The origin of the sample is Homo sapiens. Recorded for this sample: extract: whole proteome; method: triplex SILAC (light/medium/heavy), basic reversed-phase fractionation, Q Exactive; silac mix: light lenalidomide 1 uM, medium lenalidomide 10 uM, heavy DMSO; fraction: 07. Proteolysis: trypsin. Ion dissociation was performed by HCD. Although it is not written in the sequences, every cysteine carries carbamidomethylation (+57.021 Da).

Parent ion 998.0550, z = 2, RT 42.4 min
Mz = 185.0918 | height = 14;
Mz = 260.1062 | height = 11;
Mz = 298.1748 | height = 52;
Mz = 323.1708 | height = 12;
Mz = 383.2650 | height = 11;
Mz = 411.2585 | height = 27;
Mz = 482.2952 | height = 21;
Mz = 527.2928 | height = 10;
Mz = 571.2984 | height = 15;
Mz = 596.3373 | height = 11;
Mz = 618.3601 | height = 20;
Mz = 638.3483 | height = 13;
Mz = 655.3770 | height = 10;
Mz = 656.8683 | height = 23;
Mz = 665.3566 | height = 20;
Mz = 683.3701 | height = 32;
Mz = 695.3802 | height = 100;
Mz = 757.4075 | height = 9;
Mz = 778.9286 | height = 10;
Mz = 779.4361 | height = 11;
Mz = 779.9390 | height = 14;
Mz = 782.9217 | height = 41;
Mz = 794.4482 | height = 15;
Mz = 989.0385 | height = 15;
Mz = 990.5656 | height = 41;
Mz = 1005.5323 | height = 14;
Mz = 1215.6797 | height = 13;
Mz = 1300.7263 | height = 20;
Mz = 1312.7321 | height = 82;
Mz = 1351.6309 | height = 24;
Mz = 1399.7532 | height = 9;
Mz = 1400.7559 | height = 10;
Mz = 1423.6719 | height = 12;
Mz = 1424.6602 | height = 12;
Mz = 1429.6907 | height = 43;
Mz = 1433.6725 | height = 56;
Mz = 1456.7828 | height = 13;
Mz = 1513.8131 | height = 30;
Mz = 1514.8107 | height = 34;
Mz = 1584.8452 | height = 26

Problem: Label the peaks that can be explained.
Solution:
527.2928 y4+
695.3802 y6+ +PA
794.4482 y7+ +V
990.5656 y9+ +PV
1215.6797 y11+ +PQ
1312.7321 y12+ +P
656.8683 y12++
1399.7532 y13+ +S
1456.7828 y14+ +G
1513.8131 y15+ +G
757.4075 y15++
1584.8452 y16+ +A
185.0918 b2+ +SP
298.1748 b3+ +L
411.2585 b4+ +L
482.2952 b5+ +A
596.3373 b7+ +GG
683.3701 b8+ +S
1005.5323 b11+ +PPQ
1300.7263 b14+ +PVV
665.3566 b8-H2O+
383.2650 a4+
655.3770 a8+
989.0385 parent-H2O++
323.1708 int. PPQ
618.3601 int. PPQPVV
1400.7559 y13+ isotope
1514.8107 y15+ isotope

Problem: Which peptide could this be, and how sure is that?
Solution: SPLLAGGSPPQPVVPAHKDK (confidence 0.99)

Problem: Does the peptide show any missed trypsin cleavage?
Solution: Yes, 1; the enzyme did not cut after K18.

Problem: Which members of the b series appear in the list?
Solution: b2, b3, b4, b5, b7, b8, b11 and b14.

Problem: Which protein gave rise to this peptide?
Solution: Nucleoporin NUP35 (NUP35, Q8NFH5), residues 66 to 85.